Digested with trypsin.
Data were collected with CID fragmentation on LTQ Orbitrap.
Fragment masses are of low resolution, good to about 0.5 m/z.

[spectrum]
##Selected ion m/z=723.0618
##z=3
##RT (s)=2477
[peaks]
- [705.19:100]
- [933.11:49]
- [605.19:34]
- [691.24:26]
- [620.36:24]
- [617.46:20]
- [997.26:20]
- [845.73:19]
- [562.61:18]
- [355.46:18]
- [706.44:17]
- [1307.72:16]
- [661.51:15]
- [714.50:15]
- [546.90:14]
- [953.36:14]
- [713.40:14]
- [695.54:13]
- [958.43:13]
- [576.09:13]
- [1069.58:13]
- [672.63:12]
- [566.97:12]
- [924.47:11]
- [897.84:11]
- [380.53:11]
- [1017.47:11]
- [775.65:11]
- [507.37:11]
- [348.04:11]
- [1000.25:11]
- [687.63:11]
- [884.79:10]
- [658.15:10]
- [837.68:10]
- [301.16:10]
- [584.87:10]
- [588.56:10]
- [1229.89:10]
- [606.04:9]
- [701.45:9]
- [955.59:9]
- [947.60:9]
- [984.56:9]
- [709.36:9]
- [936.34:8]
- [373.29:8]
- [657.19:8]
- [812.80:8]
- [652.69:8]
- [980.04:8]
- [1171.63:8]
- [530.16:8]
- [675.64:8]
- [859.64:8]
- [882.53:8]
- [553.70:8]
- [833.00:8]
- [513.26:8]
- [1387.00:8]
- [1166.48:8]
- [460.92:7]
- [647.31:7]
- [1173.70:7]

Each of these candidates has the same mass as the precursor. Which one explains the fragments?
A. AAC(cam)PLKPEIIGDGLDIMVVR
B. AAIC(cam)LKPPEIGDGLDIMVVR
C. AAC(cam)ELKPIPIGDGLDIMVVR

A: AAC(cam)PLKPEIIGDGLDIMVVR. Looking at matched b and y ions, we get 15 for A, 13 for B and 13 for C.

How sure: 99%
Identified fragments:
- 373.29: y3
- 513.26: b5
- 566.97: b11-H2O++
- 576.09: b11++
- 617.46: y5
- 709.36: b14-H2O++
- 845.73: y7
- 884.79: y16++
- 897.84: b17++
- 933.11: y17++
- 947.60: b18++
- 997.26: b19++
- 1017.47: y9